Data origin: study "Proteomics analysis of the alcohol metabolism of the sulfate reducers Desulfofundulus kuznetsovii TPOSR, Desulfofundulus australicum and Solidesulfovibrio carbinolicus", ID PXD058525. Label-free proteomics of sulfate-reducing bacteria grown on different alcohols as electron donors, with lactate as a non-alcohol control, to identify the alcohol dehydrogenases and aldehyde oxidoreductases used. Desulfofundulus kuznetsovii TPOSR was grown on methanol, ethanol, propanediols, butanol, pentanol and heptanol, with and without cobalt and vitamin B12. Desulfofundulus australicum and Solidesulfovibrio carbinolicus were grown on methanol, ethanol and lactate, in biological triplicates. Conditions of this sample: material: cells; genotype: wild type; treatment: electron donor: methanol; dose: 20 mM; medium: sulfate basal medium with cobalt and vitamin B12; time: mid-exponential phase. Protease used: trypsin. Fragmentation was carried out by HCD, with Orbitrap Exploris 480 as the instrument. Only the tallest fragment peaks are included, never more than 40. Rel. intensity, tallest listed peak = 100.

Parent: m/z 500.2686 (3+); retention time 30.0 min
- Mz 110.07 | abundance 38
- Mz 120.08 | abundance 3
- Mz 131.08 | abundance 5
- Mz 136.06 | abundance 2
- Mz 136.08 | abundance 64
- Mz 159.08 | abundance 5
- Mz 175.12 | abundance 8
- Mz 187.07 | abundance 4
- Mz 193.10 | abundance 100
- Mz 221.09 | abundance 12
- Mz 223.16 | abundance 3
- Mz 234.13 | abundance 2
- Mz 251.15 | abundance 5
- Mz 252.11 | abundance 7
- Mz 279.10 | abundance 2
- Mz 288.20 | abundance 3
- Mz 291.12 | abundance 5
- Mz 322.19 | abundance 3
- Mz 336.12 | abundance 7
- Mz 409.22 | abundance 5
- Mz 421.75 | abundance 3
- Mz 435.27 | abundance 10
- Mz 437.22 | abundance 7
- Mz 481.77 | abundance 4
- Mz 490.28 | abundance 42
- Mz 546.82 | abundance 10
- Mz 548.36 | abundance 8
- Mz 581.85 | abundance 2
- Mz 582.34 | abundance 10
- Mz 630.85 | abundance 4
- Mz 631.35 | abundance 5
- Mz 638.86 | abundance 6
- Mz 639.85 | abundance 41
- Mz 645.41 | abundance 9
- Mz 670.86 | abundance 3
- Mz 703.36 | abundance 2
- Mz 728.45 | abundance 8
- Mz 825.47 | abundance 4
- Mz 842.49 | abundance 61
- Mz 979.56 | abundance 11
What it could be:
1. GYDALHNT[-18.0106]PLFIR 0.90
Modified residues: dehydration on T8
Precursor mass error: +7.4 ppm
Share of listed intensity explained: 94%
Bond coverage: 11 of 12
From protein: 4Fe-4S dicluster domain-containing protein (C3Y92_00575, A0A4V0YQC4)
Protein positions: 27-39
Neutral mass: 1497.784 Da
Order not shown by the fragments: G1-Y2
Fragment assignments:
- a2, 193.10
- imm(Y), 136.08
- y7, 842.49
- y8++, 490.28
- y11++, 639.85
- imm(H), 110.07
- b2, 221.09
- y8, 979.56
- y10++, 582.34
- y3, 435.27
- y9++, 546.82
- y5, 645.41
- y4, 548.36
- y1, 175.12
- y6, 728.45
- internal HN, 252.11
- b3, 336.12
- internal DALH, 437.22
- internal LH, 251.15
- internal DA-CO, 159.08
- y11-NH3++, 631.35
- y8-NH3++, 481.77
- y11-H2O++, 630.85
- y7-NH3, 825.47
- internal DA, 187.07
- y7++, 421.75
- y2, 288.20
- internal ALH, 322.19
- imm(F), 120.08
- internal LH-CO, 223.16
- internal YD, 279.10